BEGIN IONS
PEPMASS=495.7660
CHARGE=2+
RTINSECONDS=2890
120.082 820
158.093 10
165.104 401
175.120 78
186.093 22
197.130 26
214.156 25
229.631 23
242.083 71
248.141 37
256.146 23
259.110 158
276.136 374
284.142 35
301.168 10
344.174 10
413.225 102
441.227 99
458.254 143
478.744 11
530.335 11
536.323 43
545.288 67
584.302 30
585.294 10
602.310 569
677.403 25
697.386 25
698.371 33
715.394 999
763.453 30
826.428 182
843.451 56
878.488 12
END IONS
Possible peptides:
1) FQLGSPWR, probability 0.70
2) FQIGSPWR, probability 0.30
Leucine and isoleucine cannot be told apart here.
Fragment annotation for the first candidate: [(120.082, "immonium F"), (158.093, "y1-NH3"), (175.120, "y1"), (248.141, "a2"), (256.146, "int. PW-CO"), (259.110, "b2-NH3"), (276.136, "b2"), (284.142, "int. PW"), (344.174, "y2-NH3"), (413.225, "y7-H2O^2"), (441.227, "y3-NH3"), (458.254, "y3"), (545.288, "y4"), (584.302, "y5-H2O"), (602.310, "y5"), (697.386, "y6-H2O"), (698.371, "y6-NH3"), (715.394, "y6"), (826.428, "y7-NH3"), (843.451, "y7")]

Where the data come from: The sample under study is from Homo sapiens. Note that fragmentation was by HCD.